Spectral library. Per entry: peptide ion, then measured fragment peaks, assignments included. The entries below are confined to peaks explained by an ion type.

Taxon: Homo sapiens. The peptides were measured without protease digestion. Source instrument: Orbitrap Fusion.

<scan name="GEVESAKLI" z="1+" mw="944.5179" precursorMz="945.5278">
<mz_array>814.432 796.423 373.281 286.140 187.072 573.253 229.119 555.243 400.256 200.140 287.172 415.183 786.436 502.215 387.189 316.151 701.348 545.258 484.206 444.319 298.141 416.215 531.350 258.145 242.187 159.077 927.518 313.224 245.186 474.219</mz_array>
<intensity_array>100 42 36 34 30 29 26 24 23 22 17 17 17 16 14 12 12 12 10 10 9 8 7 7 7 6 6 6 5 5</intensity_array>
<annotation>"b8" "b8-H2O" "y3" "b3" "b2" "b6" "internal EV" "b6-H2O" "internal SAKL" "internal AK" "internal SAK" "b4" "a8" "b5" "a4" "internal VES" "b7" "a6" "b5-H2O" "y4" "internal VES-H2O" "internal ESAK" "y5" "a3" "internal KL" "a2" "precursor-H2O" "internal AKL" "y2" "a5"</annotation>
</scan>
How sure: 0.95